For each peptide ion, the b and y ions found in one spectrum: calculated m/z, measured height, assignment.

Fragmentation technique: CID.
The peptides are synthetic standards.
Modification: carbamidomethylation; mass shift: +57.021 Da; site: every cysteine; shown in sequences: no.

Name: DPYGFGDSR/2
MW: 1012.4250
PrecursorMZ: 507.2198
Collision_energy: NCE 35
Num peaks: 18
175.12 2 y1
213.09 10 b2
262.15 70 y2
291.14 4 y5^2
319.65 1 y6^2
376.15 35 b3
377.18 14 y3
401.18 59 y7^2
433.17 28 b4
434.20 59 y4
449.71 23 y8^2
580.24 33 b5
581.27 57 y5
637.26 6 b6
638.29 100 y6
752.29 51 b7
801.35 31 y7
839.32 1 b8

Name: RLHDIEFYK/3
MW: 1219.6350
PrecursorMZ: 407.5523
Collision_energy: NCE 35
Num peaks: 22
135.60 6 b2^2
147.11 9 y1
155.59 1 y2^2
204.13 21 b3^2
229.13 4 y3^2
261.64 100 b4^2
270.19 13 b2
310.18 6 y2
318.18 27 b5^2
350.19 5 y5^2
382.71 34 b6^2
456.24 39 b7^2
457.24 26 y3
476.23 10 y7^2
522.28 40 b4
537.77 9 b8^2
586.29 64 y4
635.36 5 b5
699.37 21 y5
764.40 9 b6
814.40 14 y6
911.47 9 b7

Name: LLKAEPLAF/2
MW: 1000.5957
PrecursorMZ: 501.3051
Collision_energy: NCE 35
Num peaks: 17
166.09 31 y1
227.18 10 b2
237.12 25 y2
355.27 5 b3
383.25 5 b7^2
388.22 2 y7^2
418.77 95 b8^2
426.31 7 b4
447.26 59 y4
555.35 66 b5
576.30 4 y5
647.34 7 y6
652.40 3 b6
765.49 55 b7
775.43 45 y7
836.52 100 b8
888.52 2 y8

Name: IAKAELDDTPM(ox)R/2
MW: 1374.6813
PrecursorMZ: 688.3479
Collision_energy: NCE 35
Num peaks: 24
313.22 8 b3
313.70 4 b6^2
322.15 2 y2
371.21 4 b7^2
384.26 17 b4
419.21 17 y3
428.72 8 b8^2
432.20 4 y7^2
496.72 4 y8^2
513.30 17 b5
520.25 73 y4
596.29 100 y10^2
601.29 6 b11^2
626.39 33 b6
631.81 42 y11^2
635.28 38 y5
741.41 25 b7
750.31 35 y6
856.44 73 b8
863.39 37 y7
957.49 15 b9
992.44 38 y8
1063.47 62 y9
1191.57 4 y10

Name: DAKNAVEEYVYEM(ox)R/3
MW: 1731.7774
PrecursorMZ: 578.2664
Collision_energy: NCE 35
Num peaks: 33
175.12 3 y1
187.07 2 b2
250.63 1 b5^2
300.16 2 b6^2
307.63 9 y4^2
315.17 3 b3
322.15 7 y2
357.17 12 y5^2
364.68 2 b7^2
429.21 8 b4
438.70 7 y6^2
451.20 25 y3
500.25 6 b5
503.22 9 y7^2
510.74 47 b9^2
560.27 100 b10^2
567.74 17 y8^2
599.31 9 b6
614.26 95 y4
617.28 5 y9^2
641.80 9 b11^2
652.79 3 y10^2
706.32 11 b12^2
709.82 3 y11^2
713.33 29 y5
728.36 9 b7
773.86 2 y12^2
779.84 4 b13^2
857.40 15 b8
876.39 6 y6
1005.43 1 y7
1020.46 17 b9
1119.53 5 b10

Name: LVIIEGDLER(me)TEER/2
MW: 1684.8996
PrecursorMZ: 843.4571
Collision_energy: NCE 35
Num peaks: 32
304.16 40 y2
326.24 8 b3
433.20 3 y3
439.33 4 b4
473.75 62 y7^2
531.26 5 y8^2
534.25 8 y4
559.78 57 y9^2
568.37 17 b5
576.83 3 b10^2
624.30 4 y10^2
625.39 6 b6
627.36 6 b11^2
680.84 8 y11^2
691.88 3 b12^2
704.37 26 y5
737.38 14 y12^2
740.42 18 b7
756.40 6 b13^2
786.92 6 y13^2
833.41 2 y6
853.50 2 b8
946.50 41 y7
982.55 4 b9
1061.52 2 y8
1118.54 5 y9
1152.66 9 b10
1247.59 3 y10
1253.71 2 b11
1360.67 1 y11
1382.75 100 b12
1511.80 44 b13

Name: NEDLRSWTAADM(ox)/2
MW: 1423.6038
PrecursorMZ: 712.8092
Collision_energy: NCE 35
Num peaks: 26
244.09 6 b2
281.08 42 y2
352.12 39 y3
358.17 3 b6^2
359.12 24 b3
423.15 36 y4
451.21 6 b7^2
472.20 9 b4
477.21 6 y8^2
524.20 64 y5
533.75 9 y9^2
537.25 9 b9^2
572.77 33 b10^2
591.27 15 y10^2
628.30 48 b5
630.29 70 b11^2
655.79 39 y11^2
797.31 36 y7
901.42 82 b7
953.41 27 y8
1002.46 76 b8
1066.50 12 y9
1073.50 91 b9
1144.54 100 b10
1181.53 27 y10
1259.57 42 b11

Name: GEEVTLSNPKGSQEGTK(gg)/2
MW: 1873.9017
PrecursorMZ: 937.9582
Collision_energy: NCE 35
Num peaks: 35
316.11 5 b3
362.20 7 y2
415.18 5 b4
419.22 10 y3
516.23 8 b5
523.27 1 y9^2
548.27 6 y4
623.80 2 y11^2
629.31 13 b6
664.33 7 b13^2
676.33 5 y5
680.35 7 y12^2
716.35 9 b7
730.87 13 y13^2
757.36 3 b15^2
763.36 6 y6
780.40 8 y14^2
807.88 6 b16^2
820.38 23 y7
830.39 17 b8
844.93 18 y15^2
909.45 13 y16^2
948.47 7 y8
1045.53 100 y9
1055.54 5 b10
1112.56 5 b11
1159.57 39 y10
1199.59 4 b12
1246.60 58 y11
1327.65 17 b13
1359.69 23 y12
1456.69 21 b14
1460.73 16 y13
1513.71 7 b15
1614.76 23 b16

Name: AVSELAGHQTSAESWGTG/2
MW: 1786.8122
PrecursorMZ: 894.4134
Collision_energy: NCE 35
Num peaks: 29
420.19 13 y4
500.27 2 b5
507.22 23 y5
571.31 7 b6
609.26 2 y12^2
628.33 1 b7
636.26 24 y6
641.31 16 b13^2
644.78 1 y13^2
684.82 16 b14^2
701.32 6 y14^2
707.30 12 y7
765.39 9 b8
777.86 42 b15^2
794.33 22 y8
806.37 55 b16^2
809.36 10 y16^2
856.90 97 b17^2
994.50 33 b10
1023.44 4 y10
1081.53 24 b11
1152.56 64 b12
1160.50 2 y11
1217.52 10 y12
1281.61 100 b13
1288.56 7 y13
1368.64 33 b14
1401.64 2 y14
1554.72 11 b15

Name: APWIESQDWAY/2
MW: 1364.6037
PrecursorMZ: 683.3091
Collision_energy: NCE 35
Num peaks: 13
253.12 28 y2
355.18 8 b3
439.20 8 y3
468.26 10 b4
554.22 14 y4
597.30 46 b5
769.32 32 y6
812.39 18 b7
898.36 12 y7
927.42 18 b8
1011.44 4 y8
1113.50 68 b9
1184.54 100 b10

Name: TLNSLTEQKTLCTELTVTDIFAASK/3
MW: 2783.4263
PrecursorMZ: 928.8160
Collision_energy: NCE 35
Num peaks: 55
305.18 2 y3
376.22 5 y4
416.21 1 b4
426.73 1 y8^2
476.26 2 y9^2
523.29 9 y5
526.78 1 y10^2
529.30 2 b5
558.80 2 b10^2
583.33 5 y11^2
615.34 4 b11^2
630.35 3 b6
636.37 8 y6
647.85 3 y12^2
695.36 6 b12^2
698.37 4 y13^2
745.88 6 b13^2
751.40 34 y7
759.39 4 b7
778.39 3 y14^2
810.40 24 b14^2
834.93 10 y15^2
852.45 100 y8
866.94 32 b15^2
885.45 15 y16^2
887.45 11 b8
917.47 38 b16^2
949.50 17 y17^2
951.51 35 y9
967.00 9 b17^2
1013.53 9 y18^2
1015.54 7 b9
1017.52 14 b18^2
1052.56 45 y10
1075.04 5 b19^2
1078.05 3 y19^2
1116.59 7 b10
1128.58 15 y20^2
1131.58 10 b20^2
1165.65 27 y11
1185.12 4 y21^2
1205.11 10 b21^2
1228.63 4 y22^2
1229.67 12 b11
1240.63 16 b22^2
1276.15 20 b23^2
1285.65 5 y23^2
1294.69 5 y12
1319.67 8 b24^2
1342.20 2 y24^2
1389.70 3 b12
1395.74 2 y13
1490.75 2 b13
1555.77 3 y14
1619.79 2 b14